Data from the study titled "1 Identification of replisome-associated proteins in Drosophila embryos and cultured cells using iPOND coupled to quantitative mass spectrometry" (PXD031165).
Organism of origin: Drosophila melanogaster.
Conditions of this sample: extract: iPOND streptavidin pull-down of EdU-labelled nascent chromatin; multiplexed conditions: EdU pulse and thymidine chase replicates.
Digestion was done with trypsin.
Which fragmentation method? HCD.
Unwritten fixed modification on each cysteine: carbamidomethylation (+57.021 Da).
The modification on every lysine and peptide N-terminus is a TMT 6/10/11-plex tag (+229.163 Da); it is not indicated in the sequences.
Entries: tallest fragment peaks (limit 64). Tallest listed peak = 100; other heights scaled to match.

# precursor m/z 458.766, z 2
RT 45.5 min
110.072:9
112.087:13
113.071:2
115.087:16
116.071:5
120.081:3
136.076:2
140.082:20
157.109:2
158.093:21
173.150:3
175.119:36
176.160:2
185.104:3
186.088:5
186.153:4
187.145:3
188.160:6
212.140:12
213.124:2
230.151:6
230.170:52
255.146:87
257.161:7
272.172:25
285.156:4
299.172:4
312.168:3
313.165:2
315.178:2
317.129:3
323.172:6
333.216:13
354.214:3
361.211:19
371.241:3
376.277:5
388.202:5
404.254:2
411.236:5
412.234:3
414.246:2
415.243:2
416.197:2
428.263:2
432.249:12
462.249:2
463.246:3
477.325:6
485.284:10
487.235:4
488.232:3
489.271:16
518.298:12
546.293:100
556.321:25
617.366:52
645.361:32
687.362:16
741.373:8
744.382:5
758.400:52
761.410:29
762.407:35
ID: MAGGVPR
Confidence: very strong
Mods: only the fixed ones | Monoisotopic mass: 915.5163 Da | Bonds covered: 6 of 6 | Protein match: FI04487p (Kyat, Q8SXC2) | Location: 168-174 | Species: Drosophila melanogaster | Precursor neutral mass: 915.517 Da
Fragment assignments:
m/z 112.09: imm R-17
m/z 157.11: y1-18
m/z 158.09: y1-17
m/z 175.12: y1
m/z 186.09: int AGG
m/z 230.17: tag ion
m/z 255.15: y2-17
m/z 272.17: y2
m/z 285.16: int AGGV
m/z 333.22: a1
m/z 354.21: y3-17
m/z 361.21: b1
m/z 371.24: y3
m/z 404.25: a2
m/z 411.24: y4-17
m/z 428.26: y4
m/z 432.25: b2
m/z 485.28: y5
m/z 489.27: b3
m/z 518.30: a4
m/z 546.29: b4
m/z 556.32: y6
m/z 617.37: a5
m/z 645.36: b5